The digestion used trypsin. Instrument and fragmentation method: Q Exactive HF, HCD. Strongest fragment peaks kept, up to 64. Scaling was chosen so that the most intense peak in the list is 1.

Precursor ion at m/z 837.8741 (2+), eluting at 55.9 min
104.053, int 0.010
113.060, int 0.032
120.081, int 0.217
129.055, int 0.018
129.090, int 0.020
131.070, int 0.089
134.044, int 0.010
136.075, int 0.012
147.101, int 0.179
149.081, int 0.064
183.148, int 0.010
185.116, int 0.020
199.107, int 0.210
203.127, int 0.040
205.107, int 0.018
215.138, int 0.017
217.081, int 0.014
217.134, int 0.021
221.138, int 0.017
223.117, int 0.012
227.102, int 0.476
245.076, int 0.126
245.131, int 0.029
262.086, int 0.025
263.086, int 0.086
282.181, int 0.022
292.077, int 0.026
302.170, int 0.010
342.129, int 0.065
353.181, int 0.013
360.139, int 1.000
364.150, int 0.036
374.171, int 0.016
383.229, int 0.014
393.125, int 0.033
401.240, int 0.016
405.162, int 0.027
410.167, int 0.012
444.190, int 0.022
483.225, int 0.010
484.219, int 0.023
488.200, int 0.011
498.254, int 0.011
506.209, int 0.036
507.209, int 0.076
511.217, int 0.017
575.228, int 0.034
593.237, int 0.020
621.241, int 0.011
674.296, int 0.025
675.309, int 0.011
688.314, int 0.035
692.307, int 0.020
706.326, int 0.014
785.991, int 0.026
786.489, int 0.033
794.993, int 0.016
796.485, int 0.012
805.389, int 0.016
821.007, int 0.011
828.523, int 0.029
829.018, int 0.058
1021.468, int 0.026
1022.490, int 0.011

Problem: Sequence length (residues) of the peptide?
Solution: 14 residues in total.

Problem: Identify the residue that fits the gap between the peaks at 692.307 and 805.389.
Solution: A residue mass of 113.084, that of leucine or isoleucine (L/I), matches the observed gap of 113.082.

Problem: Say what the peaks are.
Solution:
m/z 134.044: y1
m/z 263.086: y2
m/z 360.139: y3
m/z 507.209: y4
m/z 401.240: b4
m/z 692.307: b6
m/z 805.389: b7
m/z 1021.468: b9
m/z 245.076: y2-18
m/z 342.129: y3-18
m/z 282.181: b3-18
m/z 383.229: b4-18
m/z 674.296: b6-18
m/z 199.107: int. PE-28
m/z 215.138: int. LT
m/z 217.081: int. TD
m/z 227.102: int. PE
m/z 245.131: int. MI
m/z 262.086: int. TC[Carbamidomethyl]
m/z 292.077: int. C[Carbamidomethyl]M
m/z 302.170: int. SLT
m/z 364.150: int. TDF
m/z 374.171: int. FPE
m/z 393.125: int. TC[Carbamidomethyl]M
m/z 405.162: int. C[Carbamidomethyl]MI
m/z 506.209: int. LTC[Carbamidomethyl]M
m/z 511.217: int. TDFF
m/z 104.053: imm. M
m/z 120.081: imm. F

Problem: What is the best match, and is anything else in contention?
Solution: VSLTC[Carbamidomethyl]MITDFFPED 99%

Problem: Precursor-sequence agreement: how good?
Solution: Calc. m/z 837.8731, error +1.2 ppm.

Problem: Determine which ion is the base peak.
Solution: m/z: 360.139 | Ion: y3 | Description: the last 3 residues (PED), charge 1+

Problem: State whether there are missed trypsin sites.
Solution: None were missed.